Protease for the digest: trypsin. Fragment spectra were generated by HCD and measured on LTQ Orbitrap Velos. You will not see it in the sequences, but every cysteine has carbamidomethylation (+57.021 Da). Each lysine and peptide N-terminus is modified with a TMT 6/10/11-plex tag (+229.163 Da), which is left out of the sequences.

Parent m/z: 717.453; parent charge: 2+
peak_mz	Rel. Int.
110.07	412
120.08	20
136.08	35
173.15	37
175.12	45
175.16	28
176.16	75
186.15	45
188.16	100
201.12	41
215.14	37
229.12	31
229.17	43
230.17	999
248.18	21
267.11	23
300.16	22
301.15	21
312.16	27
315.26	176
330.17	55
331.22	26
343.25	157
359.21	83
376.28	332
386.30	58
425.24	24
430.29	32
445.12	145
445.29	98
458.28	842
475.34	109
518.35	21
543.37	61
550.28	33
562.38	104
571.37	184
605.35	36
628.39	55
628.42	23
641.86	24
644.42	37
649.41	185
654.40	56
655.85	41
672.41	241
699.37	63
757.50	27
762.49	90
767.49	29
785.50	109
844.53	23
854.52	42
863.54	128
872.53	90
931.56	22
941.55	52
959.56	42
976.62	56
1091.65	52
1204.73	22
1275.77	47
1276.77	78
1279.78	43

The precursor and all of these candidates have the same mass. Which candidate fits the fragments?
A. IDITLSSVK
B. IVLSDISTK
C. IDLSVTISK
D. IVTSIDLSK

A fits best.

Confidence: 99%
Matched peaks:
376.28	y1 +K
475.34	y2 +V
562.38	y3 +S
649.41	y4 +S
762.49	y5 +L
863.54	y6 +T
976.62	y7 +I
1091.65	y8 +D
343.25	b1 +I
458.28	b2 +D
571.37	b3 +I
672.41	b4 +T
785.50	b5 +L
872.53	b6 +S
959.56	b7 +S
654.40	b4-H2O
767.49	b5-H2O
854.52	b6-H2O
941.55	b7-H2O
315.26	a1
430.29	a2
543.37	a3
644.42	a4
757.50	a5
844.53	a6
931.56	a7
201.12	int(LS)
215.14	int(IT)
229.12	int(DI)
312.16	int(DIT-H2O)
330.17	int(DIT)
230.17	tag ion